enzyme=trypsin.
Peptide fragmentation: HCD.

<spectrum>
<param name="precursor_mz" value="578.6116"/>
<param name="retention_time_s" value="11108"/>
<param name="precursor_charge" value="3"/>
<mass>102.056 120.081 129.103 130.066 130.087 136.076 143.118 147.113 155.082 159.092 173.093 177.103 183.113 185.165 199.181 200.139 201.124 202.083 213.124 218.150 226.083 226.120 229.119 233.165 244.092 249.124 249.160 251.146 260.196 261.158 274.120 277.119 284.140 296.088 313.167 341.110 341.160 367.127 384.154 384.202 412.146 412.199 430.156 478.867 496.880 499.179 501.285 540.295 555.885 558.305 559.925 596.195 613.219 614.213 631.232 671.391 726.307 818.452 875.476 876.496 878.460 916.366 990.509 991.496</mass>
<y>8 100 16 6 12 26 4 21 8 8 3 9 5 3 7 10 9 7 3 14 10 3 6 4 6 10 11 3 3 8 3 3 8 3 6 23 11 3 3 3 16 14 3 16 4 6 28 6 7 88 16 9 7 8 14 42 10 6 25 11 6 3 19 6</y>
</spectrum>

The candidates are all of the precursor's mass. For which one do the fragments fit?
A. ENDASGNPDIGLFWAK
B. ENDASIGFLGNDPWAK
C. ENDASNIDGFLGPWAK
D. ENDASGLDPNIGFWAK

It's C: ENDASNIDGFLGPWAK. Compare the matched b and y ions: 4 for A, 6 for B, 13 for C and 4 for D.

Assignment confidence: 99%
Ion assignments: {"147.113": "y_1", "218.150": "y_2", "501.285": "y_4", "251.146": "y_4²⁺", "558.305": "y_5", "671.391": "y_6", "818.452": "y_7", "875.476": "y_8", "990.509": "y_9", "244.092": "b_2", "430.156": "b_4", "631.232": "b_6", "916.366": "b_9", "129.103": "y_1-H2O", "130.087": "y_1-NH3", "200.139": "y_2-H2O", "201.124": "y_2-NH3", "226.083": "b_2-H2O", "341.110": "b_3-H2O", "412.146": "b_4-H2O", "499.179": "b_5-H2O", "613.219": "b_6-H2O", "614.213": "b_6-NH3", "726.307": "b_7-H2O", "102.056": "a_1", "155.082": "internal GP", "202.083": "internal SN", "229.119": "internal ID", "233.165": "internal FL-CO", "261.158": "internal FL", "284.140": "internal PW", "341.160": "internal GPW", "412.199": "internal GPWA", "120.081": "immonium F", "159.092": "immonium W"}